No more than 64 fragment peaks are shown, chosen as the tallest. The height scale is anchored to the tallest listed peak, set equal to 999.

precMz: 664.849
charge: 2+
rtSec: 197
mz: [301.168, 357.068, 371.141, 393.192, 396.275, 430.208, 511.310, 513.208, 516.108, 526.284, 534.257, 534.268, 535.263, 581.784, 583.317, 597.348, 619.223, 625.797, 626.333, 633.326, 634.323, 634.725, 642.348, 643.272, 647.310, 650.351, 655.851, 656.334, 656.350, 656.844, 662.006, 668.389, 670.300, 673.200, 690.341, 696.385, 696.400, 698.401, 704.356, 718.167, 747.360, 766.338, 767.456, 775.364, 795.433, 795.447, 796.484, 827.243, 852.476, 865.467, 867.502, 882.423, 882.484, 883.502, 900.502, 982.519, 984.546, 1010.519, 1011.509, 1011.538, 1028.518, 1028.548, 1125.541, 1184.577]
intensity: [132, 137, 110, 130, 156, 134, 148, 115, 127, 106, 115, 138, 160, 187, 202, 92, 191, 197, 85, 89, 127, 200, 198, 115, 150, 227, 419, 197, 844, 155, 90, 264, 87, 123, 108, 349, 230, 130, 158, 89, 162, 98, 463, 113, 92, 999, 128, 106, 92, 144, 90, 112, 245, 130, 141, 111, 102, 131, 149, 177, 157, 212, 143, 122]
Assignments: 301.168: b2; 511.310: b4; 534.257: y5; 633.326: y6; 655.851: p-18^2; 656.334: p-17^2; 668.389: a6; 696.385: b6; 704.356: y7; 767.456: a7; 795.447: b7; 865.467: b8-17; 882.484: b8; 1010.519: y10-18; 1011.509: y10-17; 1028.548: y10
Assignment: [Carbamidomethyl]-SRPLNAVSQDGK (0.70)
Neutral mass: 1327.683 Da

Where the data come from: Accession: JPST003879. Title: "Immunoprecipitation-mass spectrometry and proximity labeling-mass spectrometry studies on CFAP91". Organism of origin: Mus musculus. The sample: method: nanoLC-MS/MS, timsTOF Pro. The sample was digested using trypsin.